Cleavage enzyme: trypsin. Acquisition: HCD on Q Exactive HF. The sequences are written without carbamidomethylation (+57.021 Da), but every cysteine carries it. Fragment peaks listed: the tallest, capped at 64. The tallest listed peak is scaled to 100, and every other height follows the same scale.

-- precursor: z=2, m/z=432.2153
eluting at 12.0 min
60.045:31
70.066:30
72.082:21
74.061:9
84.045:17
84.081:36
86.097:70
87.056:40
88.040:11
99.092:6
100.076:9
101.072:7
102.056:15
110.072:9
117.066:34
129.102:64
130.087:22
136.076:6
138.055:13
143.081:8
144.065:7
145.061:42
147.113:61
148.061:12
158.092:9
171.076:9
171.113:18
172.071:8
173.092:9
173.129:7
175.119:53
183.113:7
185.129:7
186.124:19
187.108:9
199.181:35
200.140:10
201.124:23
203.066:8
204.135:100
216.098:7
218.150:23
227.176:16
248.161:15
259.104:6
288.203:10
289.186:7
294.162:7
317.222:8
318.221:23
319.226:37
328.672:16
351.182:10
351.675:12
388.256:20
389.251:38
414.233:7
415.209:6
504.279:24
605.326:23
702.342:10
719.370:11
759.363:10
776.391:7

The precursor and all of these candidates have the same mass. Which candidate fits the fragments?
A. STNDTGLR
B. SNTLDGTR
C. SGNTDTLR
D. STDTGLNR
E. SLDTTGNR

C (SGNTDTLR). In terms of matched b and y ions, the counts are 3 for A, 2 for B, 9 for C, 2 for D and 3 for E.

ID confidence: confident, 99%
Labelled peaks: {"175.119": "y1 +R", "288.203": "y2 +L", "389.251": "y3 +T", "504.279": "y4 +D", "605.326": "y5 +T", "719.370": "y6 +N", "776.391": "y7 +G", "145.061": "b2 +SG", "259.104": "b3 +N", "158.092": "y1-NH3", "294.162": "y5-H2O(2+)", "702.342": "y6-NH3", "351.182": "y6-H2O(2+)", "351.675": "y6-NH3(2+)", "759.363": "y7-NH3", "60.045": "a1", "117.066": "a2", "74.061": "imm T", "86.097": "imm L/I", "87.056": "imm N", "88.040": "imm D"}